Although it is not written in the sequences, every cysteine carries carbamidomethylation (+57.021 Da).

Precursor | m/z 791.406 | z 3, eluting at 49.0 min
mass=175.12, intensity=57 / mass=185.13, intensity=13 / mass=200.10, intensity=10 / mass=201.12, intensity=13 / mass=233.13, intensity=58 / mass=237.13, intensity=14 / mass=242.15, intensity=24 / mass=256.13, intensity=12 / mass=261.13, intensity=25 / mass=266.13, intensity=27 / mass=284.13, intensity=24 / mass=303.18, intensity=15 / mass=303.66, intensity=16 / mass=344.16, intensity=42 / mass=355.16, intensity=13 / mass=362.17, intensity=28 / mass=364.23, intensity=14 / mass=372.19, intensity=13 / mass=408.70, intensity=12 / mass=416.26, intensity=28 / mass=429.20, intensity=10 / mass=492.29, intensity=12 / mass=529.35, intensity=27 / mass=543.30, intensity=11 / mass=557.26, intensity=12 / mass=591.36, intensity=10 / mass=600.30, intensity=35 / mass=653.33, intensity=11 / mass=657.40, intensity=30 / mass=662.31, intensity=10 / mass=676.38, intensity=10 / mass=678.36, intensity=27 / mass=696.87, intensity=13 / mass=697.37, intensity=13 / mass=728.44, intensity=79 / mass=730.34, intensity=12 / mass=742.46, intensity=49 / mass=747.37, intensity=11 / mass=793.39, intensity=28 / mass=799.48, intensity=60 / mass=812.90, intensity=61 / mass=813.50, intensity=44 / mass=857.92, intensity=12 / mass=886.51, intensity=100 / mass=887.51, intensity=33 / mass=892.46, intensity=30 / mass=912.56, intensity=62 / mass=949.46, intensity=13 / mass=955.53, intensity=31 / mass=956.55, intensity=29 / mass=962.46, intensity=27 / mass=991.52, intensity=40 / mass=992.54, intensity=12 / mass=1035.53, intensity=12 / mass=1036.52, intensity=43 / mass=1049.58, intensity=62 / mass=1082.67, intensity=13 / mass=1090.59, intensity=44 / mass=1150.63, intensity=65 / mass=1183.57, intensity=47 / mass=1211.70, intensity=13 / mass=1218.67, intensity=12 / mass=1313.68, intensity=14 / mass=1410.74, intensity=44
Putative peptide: [Carbamyl]-KEALDFSQPYTYSAAQLIQR (medium, 75%) or K[Carbamyl]EALDFSQPYTYSAAQLIQR (very low, 15%)
Protein match: Cysteine ABC transporter substrate-binding protein (VL15_35095, A0A0J5WBZ0); Observed mass: 2371.196 Da
Explained peaks (top candidate):
mass=175.12, intensity=57, id=y1 / mass=185.13, intensity=13, id=int AL / mass=200.10, intensity=10, id=int AQ / mass=201.12, intensity=13, id=? / mass=233.13, intensity=58, id=int PY-CO / mass=237.13, intensity=14, id=? / mass=242.15, intensity=24, id=int QL / mass=256.13, intensity=12, id=? / mass=261.13, intensity=25, id=int PY / mass=266.13, intensity=27, id=? / mass=284.13, intensity=24, id=b2-NH3 / mass=303.18, intensity=15, id=y2 / mass=303.66, intensity=16, id=? / mass=344.16, intensity=42, id=int PYT-H2O / mass=355.16, intensity=13, id=b3-NH3 / mass=362.17, intensity=28, id=int PYT / mass=364.23, intensity=14, id=? / mass=372.19, intensity=13, id=b3 / mass=408.70, intensity=12, id=b7-H2O²⁺ / mass=416.26, intensity=28, id=y3 / mass=429.20, intensity=10, id=int EALD / mass=492.29, intensity=12, id=? / mass=529.35, intensity=27, id=y4 / mass=543.30, intensity=11, id=? / mass=557.26, intensity=12, id=? / mass=591.36, intensity=10, id=? / mass=600.30, intensity=35, id=b5 / mass=653.33, intensity=11, id=? / mass=657.40, intensity=30, id=y5 / mass=662.31, intensity=10, id=b11²⁺ / mass=676.38, intensity=10, id=? / mass=678.36, intensity=27, id=? / mass=696.87, intensity=13, id=y12-H2O²⁺ / mass=697.37, intensity=13, id=y12-NH3²⁺ / mass=728.44, intensity=79, id=y6 / mass=730.34, intensity=12, id=b6-NH3 / mass=742.46, intensity=49, id=? / mass=747.37, intensity=11, id=b6 / mass=793.39, intensity=28, id=? / mass=799.48, intensity=60, id=y7 / mass=812.90, intensity=61, id=? / mass=813.50, intensity=44, id=? / mass=857.92, intensity=12, id=? / mass=886.51, intensity=100, id=y8 / mass=887.51, intensity=33, id=? / mass=892.46, intensity=30, id=? / mass=912.56, intensity=62, id=? / mass=949.46, intensity=13, id=? / mass=955.53, intensity=31, id=? / mass=956.55, intensity=29, id=? / mass=962.46, intensity=27, id=b8 / mass=991.52, intensity=40, id=? / mass=992.54, intensity=12, id=? / mass=1035.53, intensity=12, id=b18²⁺ / mass=1036.52, intensity=43, id=y18²⁺ / mass=1049.58, intensity=62, id=y9 / mass=1082.67, intensity=13, id=? / mass=1090.59, intensity=44, id=? / mass=1150.63, intensity=65, id=y10 / mass=1183.57, intensity=47, id=? / mass=1211.70, intensity=13, id=? / mass=1218.67, intensity=12, id=? / mass=1313.68, intensity=14, id=y11 / mass=1410.74, intensity=44, id=y12

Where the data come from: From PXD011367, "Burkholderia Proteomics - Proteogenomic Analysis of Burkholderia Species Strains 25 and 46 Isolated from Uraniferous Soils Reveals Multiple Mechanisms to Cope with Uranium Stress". Biological source: Burkholderia sp. H5.7(2011). Digestion enzyme: trypsin. Instrument used: Q Exactive.